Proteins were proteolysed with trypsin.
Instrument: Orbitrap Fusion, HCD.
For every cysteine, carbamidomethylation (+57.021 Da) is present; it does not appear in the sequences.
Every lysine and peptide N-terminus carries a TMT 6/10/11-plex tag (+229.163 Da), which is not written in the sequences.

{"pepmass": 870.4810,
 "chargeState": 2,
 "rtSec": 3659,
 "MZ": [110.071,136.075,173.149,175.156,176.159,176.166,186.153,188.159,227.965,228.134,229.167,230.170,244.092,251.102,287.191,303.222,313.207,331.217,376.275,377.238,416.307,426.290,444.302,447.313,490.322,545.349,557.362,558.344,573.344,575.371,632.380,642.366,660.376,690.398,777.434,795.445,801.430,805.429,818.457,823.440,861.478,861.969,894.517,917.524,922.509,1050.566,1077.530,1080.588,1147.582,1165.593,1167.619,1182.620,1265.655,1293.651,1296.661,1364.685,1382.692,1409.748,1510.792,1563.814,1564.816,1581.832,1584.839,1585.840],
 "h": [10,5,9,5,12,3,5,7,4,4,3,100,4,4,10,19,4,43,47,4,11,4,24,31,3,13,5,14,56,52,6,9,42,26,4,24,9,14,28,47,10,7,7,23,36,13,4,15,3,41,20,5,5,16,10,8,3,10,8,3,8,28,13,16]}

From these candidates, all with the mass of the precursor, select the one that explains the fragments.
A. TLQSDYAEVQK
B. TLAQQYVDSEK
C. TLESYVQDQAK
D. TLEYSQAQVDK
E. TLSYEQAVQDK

Choice C (TLESYVQDQAK). Matching b and y ions: 6 for A, 6 for B, 20 for C, 10 for D and 8 for E.

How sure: confident, 99%
What each peak is: [(136.075, "Imm-Y"), (228.134, "internal-VQ"), (230.170, "intact tag"), (244.092, "internal-QD"), (251.102, "internal-SY"), (303.222, "a1"), (331.217, "b1"), (376.275, "y1"), (416.307, "a2"), (426.290, "b2-H2O"), (444.302, "b2"), (447.313, "y2"), (545.349, "a3"), (557.362, "y3-H2O"), (558.344, "y3-NH3"), (573.344, "b3"), (575.371, "y3"), (632.380, "a4"), (642.366, "b4-H2O"), (660.376, "b4"), (690.398, "y4"), (795.445, "a5"), (801.430, "y5-NH3"), (805.429, "b5-H2O"), (818.457, "y5"), (823.440, "b5"), (861.478, "parent-H2O²⁺"), (861.969, "parent-NH3²⁺"), (894.517, "a6"), (917.524, "y6"), (922.509, "b6"), (1050.566, "b7"), (1080.588, "y7"), (1147.582, "b8-H2O"), (1165.593, "b8"), (1167.619, "y8"), (1265.655, "a9"), (1293.651, "b9"), (1296.661, "y9"), (1364.685, "b10"), (1409.748, "y10")]